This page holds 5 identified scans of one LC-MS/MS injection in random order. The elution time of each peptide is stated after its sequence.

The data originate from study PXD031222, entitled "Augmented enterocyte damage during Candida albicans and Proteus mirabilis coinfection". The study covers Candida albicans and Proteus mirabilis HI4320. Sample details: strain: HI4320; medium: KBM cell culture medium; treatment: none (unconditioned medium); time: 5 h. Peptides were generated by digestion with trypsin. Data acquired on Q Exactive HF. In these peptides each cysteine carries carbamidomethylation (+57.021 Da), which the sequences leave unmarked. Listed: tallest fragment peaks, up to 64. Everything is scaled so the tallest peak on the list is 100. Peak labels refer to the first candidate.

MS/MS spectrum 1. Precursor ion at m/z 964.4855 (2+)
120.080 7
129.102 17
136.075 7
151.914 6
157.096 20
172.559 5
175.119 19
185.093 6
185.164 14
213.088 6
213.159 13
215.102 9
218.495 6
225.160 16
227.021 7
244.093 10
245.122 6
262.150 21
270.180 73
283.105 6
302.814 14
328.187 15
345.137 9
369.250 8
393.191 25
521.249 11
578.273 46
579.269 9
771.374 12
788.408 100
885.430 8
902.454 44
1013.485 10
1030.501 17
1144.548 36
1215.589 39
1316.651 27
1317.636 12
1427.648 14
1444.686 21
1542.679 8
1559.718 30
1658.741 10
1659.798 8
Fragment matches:
175.119	y1
262.150	y2
393.191	y3
521.249	y4
578.273	y5
788.408	y7
902.454	y8
1030.501	y9
1144.548	y10
1215.589	y11
1316.651	y12
1444.686	y13
1559.718	y14
157.096	b2
270.180	b3
369.250	b4
245.122	y2-NH3
771.374	y7-NH3
885.430	y8-NH3
1013.485	y9-NH3
1427.648	y13-NH3
1542.679	y14-NH3
129.102	a2
185.164	internal VI-CO
213.159	internal VI
215.102	internal VD
244.093	internal DQ
328.187	internal IVD
345.137	internal DQT
Possible sequences: {"GVIVDQTANQNPLGQMSR": "secure"}
Elution time: 77.9 minutes

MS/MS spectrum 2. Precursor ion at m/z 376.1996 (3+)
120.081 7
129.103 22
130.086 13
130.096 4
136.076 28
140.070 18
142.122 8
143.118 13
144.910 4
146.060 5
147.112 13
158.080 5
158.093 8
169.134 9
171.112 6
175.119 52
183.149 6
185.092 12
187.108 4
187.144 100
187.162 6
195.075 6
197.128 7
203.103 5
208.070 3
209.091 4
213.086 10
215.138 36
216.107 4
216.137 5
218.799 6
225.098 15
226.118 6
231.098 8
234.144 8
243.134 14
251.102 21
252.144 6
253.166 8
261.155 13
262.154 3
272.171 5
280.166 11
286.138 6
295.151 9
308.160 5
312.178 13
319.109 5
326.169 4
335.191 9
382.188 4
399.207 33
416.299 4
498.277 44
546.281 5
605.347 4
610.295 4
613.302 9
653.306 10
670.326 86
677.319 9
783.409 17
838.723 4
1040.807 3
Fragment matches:
175.119	y1
312.178	y2
399.207	y3
498.277	y4
613.302	y5
670.326	y6
783.409	y7
243.134	b2
158.093	y1-NH3
295.151	y2-NH3
653.306	y6-NH3
326.169	b3-H2O
215.138	a2
143.118	internal IG-CO
171.112	internal IG
187.108	internal VS
203.103	internal ET-CO
213.086	internal ET-H2O
225.098	internal SH
231.098	internal ET
286.138	internal IGD
Possible sequences: {"IETIGDVSHR": "secure"}
Elution time: 23.5 minutes

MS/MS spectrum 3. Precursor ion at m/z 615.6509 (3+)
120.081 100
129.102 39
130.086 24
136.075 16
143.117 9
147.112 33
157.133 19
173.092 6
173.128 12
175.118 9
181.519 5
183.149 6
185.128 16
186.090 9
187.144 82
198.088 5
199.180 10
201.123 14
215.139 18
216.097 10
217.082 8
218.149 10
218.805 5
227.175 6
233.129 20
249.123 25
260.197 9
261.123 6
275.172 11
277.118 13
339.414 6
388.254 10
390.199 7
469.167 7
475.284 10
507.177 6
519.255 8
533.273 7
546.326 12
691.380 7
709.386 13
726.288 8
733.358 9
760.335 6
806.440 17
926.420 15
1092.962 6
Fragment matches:
147.112	y1
260.197	y2
388.254	y4
475.284	y5
546.326	y6
709.386	y7
806.440	y8
201.123	b2
926.420	b9
129.102	y1-H2O
130.086	y1-NH3
691.380	y7-H2O
173.128	a2
198.088	internal ASG-H2O
216.097	internal ASG
469.167	internal HTDD
136.075	Imm-Y
Possible sequences: {"ISLSGHTDDIPYASGALK": "secure"}
Elution time: 83.7 minutes

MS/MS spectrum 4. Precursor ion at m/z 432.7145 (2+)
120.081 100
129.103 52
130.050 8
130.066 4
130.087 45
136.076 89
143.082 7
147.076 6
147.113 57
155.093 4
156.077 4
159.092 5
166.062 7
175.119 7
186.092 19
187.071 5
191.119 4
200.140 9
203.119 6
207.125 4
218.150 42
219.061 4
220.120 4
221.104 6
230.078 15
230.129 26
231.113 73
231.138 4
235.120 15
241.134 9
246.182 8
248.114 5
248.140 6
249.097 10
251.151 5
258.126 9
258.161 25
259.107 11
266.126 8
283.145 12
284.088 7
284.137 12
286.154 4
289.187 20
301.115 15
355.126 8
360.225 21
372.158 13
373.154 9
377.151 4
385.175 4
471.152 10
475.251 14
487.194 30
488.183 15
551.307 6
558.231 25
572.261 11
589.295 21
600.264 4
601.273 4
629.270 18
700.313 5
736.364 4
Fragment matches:
147.113	y1
218.150	y2
289.187	y3
360.225	y4
475.251	y5
589.295	y6
736.364	y7
129.103	y1-H2O
130.087	y1-NH3
200.140	y2-H2O
258.126	b2-H2O
259.107	b2-NH3
373.154	b3-NH3
487.194	b4-H2O
488.183	b4-NH3
558.231	b5-H2O
629.270	b6-H2O
248.140	a2
143.082	internal AA
187.071	internal DA
230.078	internal ND
301.115	internal NDA
120.081	Imm-F
Possible sequences: {"QFNDAAAK": "secure"}
Elution time: 17.5 minutes

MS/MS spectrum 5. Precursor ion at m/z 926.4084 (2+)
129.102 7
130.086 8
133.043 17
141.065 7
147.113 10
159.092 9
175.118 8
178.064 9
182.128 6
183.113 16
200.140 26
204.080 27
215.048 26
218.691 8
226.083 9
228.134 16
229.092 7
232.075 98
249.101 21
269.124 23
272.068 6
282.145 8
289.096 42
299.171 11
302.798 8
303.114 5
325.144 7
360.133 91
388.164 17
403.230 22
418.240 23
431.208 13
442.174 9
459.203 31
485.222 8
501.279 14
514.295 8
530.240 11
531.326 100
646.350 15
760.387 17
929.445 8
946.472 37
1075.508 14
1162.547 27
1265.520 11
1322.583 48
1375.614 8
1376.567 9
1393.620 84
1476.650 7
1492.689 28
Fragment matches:
147.113	y1
418.240	y3
531.326	y4
646.350	y5
760.387	y6
946.472	y7
1075.508	y8
1162.547	y9
1322.583	y10
1393.620	y11
1492.689	y12
232.075	b2
360.133	b3
459.203	b4
530.240	b5
129.102	y1-H2O
130.086	y1-NH3
514.295	y4-NH3
929.445	y7-NH3
1375.614	y11-H2O
442.174	b4-NH3
204.080	a2
431.208	a4
200.140	internal QV-CO
228.134	internal QV
289.096	internal CQ
299.171	internal QVA
388.164	internal CQV
133.043	Imm-C(cam)
159.092	Imm-W
Possible sequences: {"ACQVACSEWNDIRDK": "secure"}
Elution time: 44.2 minutes